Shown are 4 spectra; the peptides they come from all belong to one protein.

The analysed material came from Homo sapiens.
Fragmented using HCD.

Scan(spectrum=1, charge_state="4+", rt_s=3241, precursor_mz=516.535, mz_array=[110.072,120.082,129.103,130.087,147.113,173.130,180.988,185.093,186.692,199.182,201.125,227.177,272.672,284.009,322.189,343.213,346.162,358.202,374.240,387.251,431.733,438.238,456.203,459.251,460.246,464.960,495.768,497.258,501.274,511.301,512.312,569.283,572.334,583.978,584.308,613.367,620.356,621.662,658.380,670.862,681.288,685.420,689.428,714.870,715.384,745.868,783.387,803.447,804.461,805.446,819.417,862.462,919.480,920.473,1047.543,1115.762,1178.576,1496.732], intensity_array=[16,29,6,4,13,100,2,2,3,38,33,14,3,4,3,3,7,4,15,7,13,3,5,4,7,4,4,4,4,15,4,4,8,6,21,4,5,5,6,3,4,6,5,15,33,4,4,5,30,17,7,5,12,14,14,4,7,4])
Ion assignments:
110.072,Imm-H
120.082,Imm-F
129.103,y1-H2O
130.087,y1-NH3
147.113,y1
173.130,a2
199.182,int. LI-CO
201.125,b2
227.177,int. LI
322.189,int. LAH
346.162,int. AHH
358.202,y6++
374.240,y3
431.733,y7++
456.203,int. GFHN
459.251,int. LAHH
460.246,y8++
495.768,y9++
511.301,y4
583.978,y16+++
621.662,y17+++
658.380,y5
714.870,y13++
715.384,y6
783.387,y14++
862.462,y7
919.480,y8
1047.543,y10
1178.576,y11
Likeliest peptide: SLILAHHIMGAGFGFHNIK, 99%

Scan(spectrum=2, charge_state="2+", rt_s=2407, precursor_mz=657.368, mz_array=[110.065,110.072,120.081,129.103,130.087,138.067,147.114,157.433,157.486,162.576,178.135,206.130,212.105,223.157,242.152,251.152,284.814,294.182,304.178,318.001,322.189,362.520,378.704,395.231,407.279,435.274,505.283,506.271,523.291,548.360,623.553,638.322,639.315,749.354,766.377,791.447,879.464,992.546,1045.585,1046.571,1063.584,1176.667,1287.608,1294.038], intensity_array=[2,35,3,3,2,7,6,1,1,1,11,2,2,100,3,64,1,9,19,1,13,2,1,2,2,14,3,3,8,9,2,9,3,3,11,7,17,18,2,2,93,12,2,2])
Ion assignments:
110.072,Imm-H
120.081,Imm-F
129.103,y1-H2O
130.087,y1-NH3
147.114,y1
223.157,a2
242.152,int. IQ
251.152,b2
294.182,y2
304.178,b3-H2O
322.189,b3
395.231,y3
407.279,a4
435.274,b4
505.283,y4-H2O
523.291,y4
548.360,b5
638.322,y5
749.354,y6-NH3
766.377,y6
791.447,b7
879.464,y7
992.546,y8
1063.584,y9
1176.667,y10
Likeliest peptide: HIAIIQDQTFK, 99%

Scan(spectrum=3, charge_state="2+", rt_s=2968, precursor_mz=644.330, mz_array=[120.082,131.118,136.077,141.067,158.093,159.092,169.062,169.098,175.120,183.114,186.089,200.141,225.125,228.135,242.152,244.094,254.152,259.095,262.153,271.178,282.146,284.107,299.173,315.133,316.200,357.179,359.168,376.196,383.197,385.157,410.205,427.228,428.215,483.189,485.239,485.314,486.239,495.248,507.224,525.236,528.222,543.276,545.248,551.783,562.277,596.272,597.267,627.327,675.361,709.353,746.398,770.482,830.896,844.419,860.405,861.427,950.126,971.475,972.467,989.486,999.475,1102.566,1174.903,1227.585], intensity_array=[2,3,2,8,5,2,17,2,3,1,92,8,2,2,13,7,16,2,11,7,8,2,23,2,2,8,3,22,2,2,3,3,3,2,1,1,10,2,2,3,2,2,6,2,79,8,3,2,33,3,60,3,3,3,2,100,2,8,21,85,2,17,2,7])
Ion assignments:
158.093,a2
159.092,Imm-W
169.062,b2-NH3
175.120,y1
186.089,b2
200.141,int. NI-CO
228.135,int. NI
242.152,int. IQ
244.094,int. QD
262.153,y2
271.178,a3
282.146,b3-NH3
299.173,b3
315.133,int. QDA
357.179,int. IQD
359.168,y3-NH3
376.196,y3
410.205,b4-NH3
427.228,b4
428.215,int. IQDA
486.239,y8-H2O++
495.248,y8++
525.236,b5-NH3
543.276,y9-NH3++
545.248,y4-NH3
551.783,y9++
562.277,y4
596.272,b6-NH3
675.361,y5
709.353,b7-NH3
746.398,y6
861.427,y7
971.475,y8-H2O
972.467,y8-NH3
989.486,y8
1102.566,y9
Likeliest peptide: ANIQDAIWNSR, 99%

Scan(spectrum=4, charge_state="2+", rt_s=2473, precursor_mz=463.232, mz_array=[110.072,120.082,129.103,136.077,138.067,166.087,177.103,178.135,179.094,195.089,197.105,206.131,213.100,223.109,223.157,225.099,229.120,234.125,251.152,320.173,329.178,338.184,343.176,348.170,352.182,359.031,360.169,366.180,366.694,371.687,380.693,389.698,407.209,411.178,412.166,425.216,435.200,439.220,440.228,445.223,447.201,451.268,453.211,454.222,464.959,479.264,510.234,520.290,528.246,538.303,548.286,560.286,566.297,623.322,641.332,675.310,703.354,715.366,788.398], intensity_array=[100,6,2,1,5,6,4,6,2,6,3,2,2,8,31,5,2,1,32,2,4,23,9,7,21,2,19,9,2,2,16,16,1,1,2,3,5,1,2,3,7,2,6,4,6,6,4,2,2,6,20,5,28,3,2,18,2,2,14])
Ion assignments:
110.072,Imm-H
120.082,Imm-F
166.087,y1
195.089,int. HG
197.105,int. SH-CO
223.109,y2
223.157,a2
225.099,int. SH
229.120,int. LD
251.152,b2
338.184,a3
343.176,b6-H2O++
348.170,b3-H2O
352.182,b6++
360.169,y3
366.180,b3
371.687,b7-H2O++
380.693,b7++
447.201,y4
451.268,a4
453.211,int. DLSH
479.264,b4
538.303,a5
548.286,b5-H2O
560.286,y5
566.297,b5
675.310,y6
703.354,b6
788.398,y7
Likeliest peptide: HLDLSHGF, 99%

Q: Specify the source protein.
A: Toll-like receptor 5 (TLR5, O60602).

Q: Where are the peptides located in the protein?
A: SLILAHHIMGAGFGFHNIK (257-275), HLDLSHGF (292-299), HIAIIQDQTFK (371-381), ANIQDAIWNSR (742-752).

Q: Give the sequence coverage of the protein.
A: Of 858 residues, they cover 49 (6%).